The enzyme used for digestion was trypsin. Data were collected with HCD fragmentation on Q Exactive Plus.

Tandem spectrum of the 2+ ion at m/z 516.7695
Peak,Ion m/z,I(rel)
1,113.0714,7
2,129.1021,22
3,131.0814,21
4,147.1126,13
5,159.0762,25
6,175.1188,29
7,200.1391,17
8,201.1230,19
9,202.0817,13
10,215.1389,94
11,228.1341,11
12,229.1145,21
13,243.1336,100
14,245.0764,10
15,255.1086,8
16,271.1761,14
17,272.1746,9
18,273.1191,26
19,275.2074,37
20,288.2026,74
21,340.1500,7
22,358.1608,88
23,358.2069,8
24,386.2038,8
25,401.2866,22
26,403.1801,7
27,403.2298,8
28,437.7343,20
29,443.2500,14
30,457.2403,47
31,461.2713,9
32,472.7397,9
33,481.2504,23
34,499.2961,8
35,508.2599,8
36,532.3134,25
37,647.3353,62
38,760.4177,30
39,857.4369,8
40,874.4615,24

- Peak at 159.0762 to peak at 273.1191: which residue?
  The residue mass of asparagine (N) is 114.0429, which matches the gap of 114.0429.

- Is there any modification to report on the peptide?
  None.

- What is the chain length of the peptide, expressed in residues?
  10 residues in total.

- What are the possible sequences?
  ASNLDAADKK
Confidence: 99%
Other possibilities: none

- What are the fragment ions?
  129.10 = y(1)-H2O, 131.08 = a(2), 147.11 = y(1), 159.08 = b(2), 255.11 = b(3)-H2O, 273.12 = b(3), 275.21 = y(2), 358.21 = a(4), 386.20 = b(4), 437.73 = y(8)^2, 461.27 = y(4), 472.74 = y(9)-NH3^2, 481.25 = y(9)^2, 508.26 = parent-NH3^2, 532.31 = y(5), 647.34 = y(6), 760.42 = y(7), 857.44 = y(8)-NH3, 874.46 = y(8)

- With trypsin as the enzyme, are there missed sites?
  Cleavage was missed after K9, for a total of 1.

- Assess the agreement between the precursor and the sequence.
  The calculated m/z equals 516.7696; accordingly, the error equals -0.3 ppm.

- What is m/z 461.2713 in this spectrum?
  m/z 461.2713 is y(4): the last 4 residues (ADKK), charge 1+.